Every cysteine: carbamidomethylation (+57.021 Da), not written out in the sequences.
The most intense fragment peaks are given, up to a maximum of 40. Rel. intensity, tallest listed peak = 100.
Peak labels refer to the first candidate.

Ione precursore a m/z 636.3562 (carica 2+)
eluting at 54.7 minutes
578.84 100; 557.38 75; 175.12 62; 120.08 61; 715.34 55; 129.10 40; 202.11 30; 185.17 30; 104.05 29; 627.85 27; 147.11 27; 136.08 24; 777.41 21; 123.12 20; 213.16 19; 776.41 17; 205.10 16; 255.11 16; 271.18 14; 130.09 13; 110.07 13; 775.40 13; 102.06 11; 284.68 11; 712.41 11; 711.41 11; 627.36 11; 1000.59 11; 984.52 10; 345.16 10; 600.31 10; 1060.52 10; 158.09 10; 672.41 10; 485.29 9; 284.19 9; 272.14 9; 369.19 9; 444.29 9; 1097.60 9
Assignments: y10++ at 578.84, y5 at 557.38, y1 at 175.12, b6 at 715.34, internal-VL-CO at 185.17, precursor-NH3++ at 627.85, internal-VL at 213.16, b2-NH3 at 255.11, y2-NH3 at 271.18, precursor-H2O++ at 627.36, y9 at 1000.59, b9 at 984.52, b5 at 600.31, y1-NH3 at 158.09, y6 at 672.41, internal-RNTL at 485.29, b2 at 272.14, y4 at 444.29, b10 at 1097.60
Top hit: DRNTLDIGVLR
P(correct): 0.99
Formula: C53H94N18O18; Calculated mass: 1270.6993 Da; Precursor mass error: -1.2 ppm; Intensity explained: 55%; Bonds covered: 7 of 10; From protein: Short-chain alcohol dehydrogenase-like protein (Esi_0018_0108, D7FNL5); Position in protein: 99-109; Residues the ladder does not order: N3-L5, G8-V9

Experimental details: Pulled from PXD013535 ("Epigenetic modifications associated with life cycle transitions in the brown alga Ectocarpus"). The specimen is from Ectocarpus siliculosus. The sample: strain: Ec32; material: histones from isolated nuclei; extract: acid-extracted histones, SDS-PAGE gel band, protease digest. Digestion protease: trypsin. Spectra from Q Exactive HF-X, fragmentation method HCD.